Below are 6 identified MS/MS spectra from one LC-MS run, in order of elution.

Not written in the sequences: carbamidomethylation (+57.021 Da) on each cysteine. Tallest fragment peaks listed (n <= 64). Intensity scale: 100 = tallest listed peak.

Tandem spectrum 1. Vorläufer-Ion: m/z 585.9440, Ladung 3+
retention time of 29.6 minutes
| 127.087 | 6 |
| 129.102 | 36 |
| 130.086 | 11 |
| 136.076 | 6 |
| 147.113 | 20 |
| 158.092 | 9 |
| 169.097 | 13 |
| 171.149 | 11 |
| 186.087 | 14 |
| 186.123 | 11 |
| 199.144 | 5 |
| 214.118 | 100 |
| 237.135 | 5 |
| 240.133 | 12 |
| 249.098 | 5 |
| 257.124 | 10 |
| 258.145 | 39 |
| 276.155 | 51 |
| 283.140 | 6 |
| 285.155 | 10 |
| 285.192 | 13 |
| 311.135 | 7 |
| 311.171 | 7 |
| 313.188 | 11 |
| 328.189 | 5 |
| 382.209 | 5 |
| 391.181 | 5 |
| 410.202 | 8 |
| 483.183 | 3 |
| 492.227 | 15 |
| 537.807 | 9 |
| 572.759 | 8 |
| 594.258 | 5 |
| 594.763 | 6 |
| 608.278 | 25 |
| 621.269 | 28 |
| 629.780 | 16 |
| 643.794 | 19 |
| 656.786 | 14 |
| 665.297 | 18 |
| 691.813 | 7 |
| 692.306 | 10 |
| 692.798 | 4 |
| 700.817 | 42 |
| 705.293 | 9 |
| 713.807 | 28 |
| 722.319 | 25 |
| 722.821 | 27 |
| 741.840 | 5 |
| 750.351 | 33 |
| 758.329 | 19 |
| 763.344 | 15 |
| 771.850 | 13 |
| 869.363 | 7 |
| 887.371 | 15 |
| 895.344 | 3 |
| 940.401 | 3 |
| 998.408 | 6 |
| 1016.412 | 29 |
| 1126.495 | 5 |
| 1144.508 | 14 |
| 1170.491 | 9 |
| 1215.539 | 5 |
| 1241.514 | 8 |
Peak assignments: {"y1": 147.113, "y2": 276.155, "y3": 391.181, "y4": 492.227, "y5": 621.269, "y5 2+": 311.135, "y6": 758.329, "y7": 887.371, "y8": 1016.412, "y9": 1144.508, "y9 2+": 572.759, "y10": 1215.539, "y10 2+": 608.278, "y11 2+": 643.794, "y12 2+": 700.817, "y13 2+": 750.351, "b3": 257.124, "y1-H2O": 129.102, "y1-NH3": 130.086, "y2-H2O": 258.145, "y7-H2O": 869.363, "y8-H2O": 998.408, "y9-H2O": 1126.495, "y12-H2O 2+": 691.813, "y12-NH3 2+": 692.306, "y13-NH3 2+": 741.840, "int NA-CO": 158.092, "int VV-CO": 171.149, "int NA": 186.087, "int VN-CO": 186.123, "int VV": 199.144, "int VN": 214.118, "int VNA": 285.155, "int VVN": 313.188, "int HETD": 483.183}
Possible identities:
1. [+43.0058]-GGVVNAAKEEHETDEK, 0.99
Chemical formula: C71H114N22O30
Order not shown by the fragments: G1-V3

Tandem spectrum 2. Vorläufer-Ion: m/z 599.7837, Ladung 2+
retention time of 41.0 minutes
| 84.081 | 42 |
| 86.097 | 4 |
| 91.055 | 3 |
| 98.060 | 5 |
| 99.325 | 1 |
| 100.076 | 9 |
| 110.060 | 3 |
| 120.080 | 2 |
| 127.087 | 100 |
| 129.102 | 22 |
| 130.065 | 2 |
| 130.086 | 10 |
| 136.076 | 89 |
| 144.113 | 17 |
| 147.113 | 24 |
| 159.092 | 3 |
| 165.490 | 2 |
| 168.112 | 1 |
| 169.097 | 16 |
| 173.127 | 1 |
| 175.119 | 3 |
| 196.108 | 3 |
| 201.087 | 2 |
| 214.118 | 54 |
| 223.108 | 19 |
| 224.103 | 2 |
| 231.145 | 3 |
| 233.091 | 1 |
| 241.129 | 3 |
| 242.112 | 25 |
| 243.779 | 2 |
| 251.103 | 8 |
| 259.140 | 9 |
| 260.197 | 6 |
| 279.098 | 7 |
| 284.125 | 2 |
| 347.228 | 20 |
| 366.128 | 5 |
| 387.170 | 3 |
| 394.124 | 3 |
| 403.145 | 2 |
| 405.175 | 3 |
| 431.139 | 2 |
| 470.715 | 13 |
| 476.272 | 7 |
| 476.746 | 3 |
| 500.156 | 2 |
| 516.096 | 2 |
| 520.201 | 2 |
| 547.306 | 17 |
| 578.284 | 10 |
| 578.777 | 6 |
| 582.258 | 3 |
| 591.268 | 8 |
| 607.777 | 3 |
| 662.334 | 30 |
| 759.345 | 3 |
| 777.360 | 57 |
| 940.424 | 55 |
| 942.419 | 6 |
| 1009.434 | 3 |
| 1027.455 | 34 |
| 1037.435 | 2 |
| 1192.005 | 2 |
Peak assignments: {"y1": 147.113, "y2": 260.197, "y3": 347.228, "y4": 476.272, "y5": 547.306, "y6": 662.334, "y7": 777.360, "y8": 940.424, "y8 2+": 470.715, "y9": 1027.455, "b2": 259.140, "y1-H2O": 129.102, "y1-NH3": 130.086, "y7-H2O": 759.345, "b2-H2O": 241.129, "b2-NH3": 242.112, "b3-NH3": 405.175, "b4-NH3": 520.201, "a1": 144.113, "a2": 231.145, "p-NH3 2+": 591.268, "int AE": 201.087, "int SY-CO": 223.108, "int SY-H2O": 233.091, "int SY": 251.103, "int YD": 279.098, "int SYD": 366.128, "int YDD": 394.124, "int DAES": 403.145, "int DDAE": 431.139, "imm K-NH3": 84.081, "imm L/I": 86.097, "imm Y": 136.076}
Possible identities:
1. [+43.0058]-KSYDDAESLK, 0.98
Chemical formula: C50H79N13O21
Order not shown by the fragments: none

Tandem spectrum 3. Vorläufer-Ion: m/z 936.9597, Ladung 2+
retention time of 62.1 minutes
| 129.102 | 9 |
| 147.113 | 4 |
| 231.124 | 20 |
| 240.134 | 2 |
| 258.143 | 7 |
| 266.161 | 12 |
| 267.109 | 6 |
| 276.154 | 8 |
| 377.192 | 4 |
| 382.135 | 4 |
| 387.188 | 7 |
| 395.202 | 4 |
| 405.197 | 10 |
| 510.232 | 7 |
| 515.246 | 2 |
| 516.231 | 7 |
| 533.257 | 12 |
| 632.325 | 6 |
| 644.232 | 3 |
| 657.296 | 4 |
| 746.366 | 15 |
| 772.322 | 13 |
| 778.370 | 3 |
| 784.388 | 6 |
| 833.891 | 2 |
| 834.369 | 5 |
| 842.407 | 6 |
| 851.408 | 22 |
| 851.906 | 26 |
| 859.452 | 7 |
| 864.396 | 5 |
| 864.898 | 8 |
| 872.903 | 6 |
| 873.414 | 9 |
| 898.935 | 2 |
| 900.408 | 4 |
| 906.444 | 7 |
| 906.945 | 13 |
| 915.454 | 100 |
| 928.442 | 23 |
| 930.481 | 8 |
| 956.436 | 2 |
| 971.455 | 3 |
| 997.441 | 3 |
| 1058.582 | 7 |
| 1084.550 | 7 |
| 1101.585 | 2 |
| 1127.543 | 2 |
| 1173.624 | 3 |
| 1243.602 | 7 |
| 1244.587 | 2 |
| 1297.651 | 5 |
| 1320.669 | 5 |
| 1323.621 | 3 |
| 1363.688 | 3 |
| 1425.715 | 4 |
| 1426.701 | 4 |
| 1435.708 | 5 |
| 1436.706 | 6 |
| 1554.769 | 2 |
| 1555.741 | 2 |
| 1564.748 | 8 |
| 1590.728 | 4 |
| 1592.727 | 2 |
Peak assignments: {"y1": 147.113, "y2": 276.154, "y3": 405.197, "y4": 533.257, "y5": 632.325, "y6": 746.366, "y7": 859.452, "y8": 930.481, "y9": 1058.582, "y10": 1173.624, "y11": 1320.669, "y12": 1435.708, "y13": 1564.748, "y14 2+": 851.408, "b9": 1127.543, "y1-H2O": 129.102, "y2-H2O": 258.143, "y3-H2O": 387.188, "y4-H2O": 515.246, "y4-NH3": 516.231, "y14-H2O 2+": 842.407, "b8-NH3": 997.441, "b11-NH3": 1323.621, "p-NH3 2+": 928.442, "int HED": 382.135, "y14 2+ isotope": 851.906, "y12 isotope": 1436.706}
Possible identities:
1. [+43.0058]-KHEDFDKAINVQEEK, 0.90
2. KHEDFDK[+43.0058]AINVQEEK, 0.05
The doubt is over which residue is modified.
Chemical formula: C80H125N23O29
Order not shown by the fragments: none

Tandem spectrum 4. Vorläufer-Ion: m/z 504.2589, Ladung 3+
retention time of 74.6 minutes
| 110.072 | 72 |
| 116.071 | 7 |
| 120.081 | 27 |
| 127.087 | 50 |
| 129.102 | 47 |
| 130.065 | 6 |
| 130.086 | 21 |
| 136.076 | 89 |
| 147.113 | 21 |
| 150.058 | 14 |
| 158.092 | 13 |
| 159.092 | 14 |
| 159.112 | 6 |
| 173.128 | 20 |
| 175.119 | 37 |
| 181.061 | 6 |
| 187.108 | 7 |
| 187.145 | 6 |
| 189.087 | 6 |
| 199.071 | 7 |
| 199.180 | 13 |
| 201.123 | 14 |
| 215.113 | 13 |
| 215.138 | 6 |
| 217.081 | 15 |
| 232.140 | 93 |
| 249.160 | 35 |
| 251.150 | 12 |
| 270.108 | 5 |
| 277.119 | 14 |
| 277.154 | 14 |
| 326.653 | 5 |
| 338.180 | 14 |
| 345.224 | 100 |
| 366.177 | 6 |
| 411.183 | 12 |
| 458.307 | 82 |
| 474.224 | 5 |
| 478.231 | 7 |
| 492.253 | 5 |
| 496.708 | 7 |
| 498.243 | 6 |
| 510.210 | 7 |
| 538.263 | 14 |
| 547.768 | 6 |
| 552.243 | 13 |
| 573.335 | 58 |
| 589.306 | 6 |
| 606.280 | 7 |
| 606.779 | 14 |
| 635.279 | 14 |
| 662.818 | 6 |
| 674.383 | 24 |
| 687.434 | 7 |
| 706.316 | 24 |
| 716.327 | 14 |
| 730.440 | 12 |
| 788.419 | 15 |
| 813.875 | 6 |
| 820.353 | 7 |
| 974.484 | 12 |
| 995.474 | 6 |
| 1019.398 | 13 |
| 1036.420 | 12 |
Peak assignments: {"y1": 175.119, "y2": 232.140, "y3": 345.224, "y4": 458.307, "y5": 573.335, "y6": 674.383, "y7": 788.419, "y9": 974.484, "b5 2+": 326.653, "y1-NH3": 158.092, "y2-NH3": 215.113, "y10-NH3 2+": 547.768, "b2-NH3": 270.108, "b5-NH3": 635.279, "b6-NH3": 706.316, "b7-NH3": 820.353, "b9-NH3": 1036.420, "int TD-CO": 189.087, "int TD-H2O": 199.071, "int TD": 217.081, "int LH": 251.150, "int DLH": 366.177, "imm H": 110.072}
Possible identities:
1. [+43.0058]-KDLHDANTDLIGR, 0.99
Chemical formula: C62H103N21O23
Order not shown by the fragments: K1-H4

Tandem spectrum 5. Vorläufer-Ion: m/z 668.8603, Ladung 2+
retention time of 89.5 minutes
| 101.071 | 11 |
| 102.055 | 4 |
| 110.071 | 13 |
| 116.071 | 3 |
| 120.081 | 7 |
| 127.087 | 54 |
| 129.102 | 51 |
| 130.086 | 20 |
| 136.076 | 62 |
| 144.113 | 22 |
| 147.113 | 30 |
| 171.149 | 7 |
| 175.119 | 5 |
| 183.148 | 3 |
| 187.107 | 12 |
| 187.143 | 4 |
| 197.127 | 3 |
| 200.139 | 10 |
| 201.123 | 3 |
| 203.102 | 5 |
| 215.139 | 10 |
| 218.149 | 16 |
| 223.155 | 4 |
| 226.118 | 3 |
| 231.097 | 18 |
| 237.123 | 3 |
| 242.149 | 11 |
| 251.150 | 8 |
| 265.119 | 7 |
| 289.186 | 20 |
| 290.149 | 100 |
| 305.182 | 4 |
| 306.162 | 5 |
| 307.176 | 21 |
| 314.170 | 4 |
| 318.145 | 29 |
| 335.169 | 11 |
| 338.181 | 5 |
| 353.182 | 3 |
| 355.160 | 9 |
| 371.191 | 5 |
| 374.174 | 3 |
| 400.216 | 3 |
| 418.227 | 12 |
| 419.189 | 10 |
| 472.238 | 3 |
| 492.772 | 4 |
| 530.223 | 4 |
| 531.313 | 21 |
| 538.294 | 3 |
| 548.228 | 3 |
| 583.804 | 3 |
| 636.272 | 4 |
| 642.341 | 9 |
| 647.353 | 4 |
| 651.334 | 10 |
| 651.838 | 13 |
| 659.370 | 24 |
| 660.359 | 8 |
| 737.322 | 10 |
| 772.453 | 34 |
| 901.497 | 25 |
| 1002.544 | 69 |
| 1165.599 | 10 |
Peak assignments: {"y1": 147.113, "y2": 218.149, "y3": 289.186, "y4": 418.227, "y5": 531.313, "y6": 659.370, "y7": 772.453, "y8": 901.497, "y9": 1002.544, "y10": 1165.599, "b2": 335.169, "y1-H2O": 129.102, "y1-NH3": 130.086, "y2-H2O": 200.139, "y2-NH3": 201.123, "y4-H2O": 400.216, "y6-NH3": 642.341, "y9-H2O 2+": 492.772, "b2-NH3": 318.145, "b3-NH3": 419.189, "b4-NH3": 548.228, "a1": 144.113, "a2": 307.176, "int TE-CO": 203.102, "int TE": 231.097, "int YT-CO": 237.123, "int LQ": 242.149, "int YT": 265.119, "int LEA": 314.170, "int ELQ-H2O": 353.182, "int ELQ": 371.191, "int TELQ": 472.238, "imm Q": 101.071, "imm E": 102.055, "imm Y": 136.076}
Possible identities:
1. [+43.0058]-KYTELQLEAAK, 0.99
Chemical formula: C59H97N15O20
Order not shown by the fragments: none

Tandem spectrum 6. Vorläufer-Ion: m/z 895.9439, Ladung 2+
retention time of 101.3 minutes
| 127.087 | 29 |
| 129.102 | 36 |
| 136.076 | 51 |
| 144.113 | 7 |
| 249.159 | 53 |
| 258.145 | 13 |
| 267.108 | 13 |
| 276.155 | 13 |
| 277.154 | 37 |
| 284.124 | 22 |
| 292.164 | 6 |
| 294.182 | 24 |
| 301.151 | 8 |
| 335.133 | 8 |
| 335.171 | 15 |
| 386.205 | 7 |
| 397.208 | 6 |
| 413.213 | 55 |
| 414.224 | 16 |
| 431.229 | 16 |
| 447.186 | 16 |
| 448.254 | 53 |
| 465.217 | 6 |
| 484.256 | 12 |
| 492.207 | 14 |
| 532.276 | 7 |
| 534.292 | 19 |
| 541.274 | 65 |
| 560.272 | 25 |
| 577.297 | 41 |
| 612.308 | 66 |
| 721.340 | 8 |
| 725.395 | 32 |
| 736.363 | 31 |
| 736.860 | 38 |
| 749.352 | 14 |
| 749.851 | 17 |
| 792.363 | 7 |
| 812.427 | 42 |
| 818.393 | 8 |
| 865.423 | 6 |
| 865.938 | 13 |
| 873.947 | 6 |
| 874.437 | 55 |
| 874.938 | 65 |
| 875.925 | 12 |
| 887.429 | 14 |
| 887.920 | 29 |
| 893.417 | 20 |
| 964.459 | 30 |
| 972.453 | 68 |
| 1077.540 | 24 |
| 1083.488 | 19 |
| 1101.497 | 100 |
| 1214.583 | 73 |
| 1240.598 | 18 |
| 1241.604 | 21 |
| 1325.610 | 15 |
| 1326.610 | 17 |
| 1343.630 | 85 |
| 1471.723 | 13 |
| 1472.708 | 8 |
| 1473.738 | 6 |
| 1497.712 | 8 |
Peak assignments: {"y2": 276.155, "y3": 413.213, "y4": 484.256, "y5": 541.274, "y6": 612.308, "y7": 725.395, "y8": 812.427, "y9": 972.453, "y10": 1101.497, "y11": 1214.583, "y12": 1343.630, "y13": 1471.723, "y13 2+": 736.363, "b3": 448.254, "b4": 577.297, "y2-H2O": 258.145, "y10-H2O": 1083.488, "y12-H2O": 1325.610, "y12-NH3": 1326.610, "b3-NH3": 431.229, "b4-NH3": 560.272, "b13-H2O": 1497.712, "b13-H2O 2+": 749.352, "b13-NH3 2+": 749.851, "a1": 129.102, "a2": 292.164, "p-NH3 2+": 887.429, "int HE": 267.108, "int YKEI": 534.292, "imm Y": 136.076, "y13 2+ isotope": 736.860}
Possible identities:
1. [+43.0058]-IYKEIECSIAGAHEK, 0.99
Chemical formula: C77H123N21O26S
Order not shown by the fragments: I1-Y2, E14-K15

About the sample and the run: Derived from Homo sapiens. Recorded for this sample: strain: LoVo. Enzyme: trypsin. The data were collected using HCD fragmentation.